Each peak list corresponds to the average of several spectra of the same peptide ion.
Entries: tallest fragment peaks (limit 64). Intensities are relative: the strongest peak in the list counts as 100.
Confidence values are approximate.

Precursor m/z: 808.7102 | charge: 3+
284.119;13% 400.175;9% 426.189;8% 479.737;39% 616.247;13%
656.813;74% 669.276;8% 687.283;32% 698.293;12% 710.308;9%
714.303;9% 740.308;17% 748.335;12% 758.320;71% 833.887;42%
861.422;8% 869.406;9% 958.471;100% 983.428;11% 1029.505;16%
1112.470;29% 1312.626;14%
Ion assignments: y7 748.335, y8 +L 861.422, y9 +P 958.471, y9^2 479.737, y10 +A 1029.505, y13 +PDA 1312.626, y13^2 656.813, y17^2 833.887, y18^2 +A 869.406, b5 400.175, b7 +TD 616.247, b8 +A 687.283, b9 +A 758.320, b12 +PGA 983.428, b13 +E 1112.470, b8-H2O 669.276, b9-H2O 740.308, PDA internal 284.119
Proposed peptide: ADAAATDAAPGAEPDAAPLENTAADK
Conf.: 90%
Modifications: none

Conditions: The sample analysed here came from Zea mays. The fragmentation method was CID.